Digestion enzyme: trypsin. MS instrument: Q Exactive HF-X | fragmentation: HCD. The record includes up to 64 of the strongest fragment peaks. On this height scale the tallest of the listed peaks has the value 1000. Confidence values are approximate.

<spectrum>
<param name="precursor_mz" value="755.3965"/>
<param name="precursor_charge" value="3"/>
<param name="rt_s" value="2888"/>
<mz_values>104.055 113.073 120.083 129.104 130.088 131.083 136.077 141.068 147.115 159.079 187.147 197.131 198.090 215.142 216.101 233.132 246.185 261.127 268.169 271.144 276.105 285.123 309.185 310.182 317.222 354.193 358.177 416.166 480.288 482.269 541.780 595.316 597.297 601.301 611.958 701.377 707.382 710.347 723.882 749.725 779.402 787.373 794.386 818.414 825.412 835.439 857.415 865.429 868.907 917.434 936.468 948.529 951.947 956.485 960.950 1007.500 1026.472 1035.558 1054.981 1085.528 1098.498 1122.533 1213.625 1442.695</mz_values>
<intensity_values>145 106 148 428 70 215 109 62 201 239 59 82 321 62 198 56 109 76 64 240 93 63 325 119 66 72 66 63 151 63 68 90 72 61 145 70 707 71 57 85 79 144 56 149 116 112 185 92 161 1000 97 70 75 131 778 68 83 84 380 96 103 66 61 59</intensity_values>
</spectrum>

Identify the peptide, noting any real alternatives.
(-17.03)-QLKEDEVKEFSIQPSGGVYK
How sure: high, 99%
Competing matches: none

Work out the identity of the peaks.
147.12 (y1 +K); 310.18 (y2 +Y); 707.38 (y7); 354.19 (y7 2+); 835.44 (y8 +Q); 948.53 (y9 +I); 1035.56 (y10 +S); 956.49 (y17 2+); 482.27 (b4); 597.30 (b5 +D); 825.41 (b7 +EV); 541.78 (b9 2+ +KE); 779.40 (b13 2+); 129.10 (y1-H2O); 130.09 (y1-NH3); 818.41 (y8-NH3); 197.13 (a2); 749.73 (precursor-NH3 3+); 120.08 (Imm-F); 136.08 (Imm-Y)
Likely interfering peptide: ASGMSPYMNDKEVFDDYAVK [z=3] - 159.08 (b2); 216.10 (b3); 246.19 (y2); 317.22 (y3); 480.29 (y4); 595.32 (y5); 710.35 (y6); 857.42 (y7); 1085.53 (y9); 1213.63 (y10); 1442.70 (y12)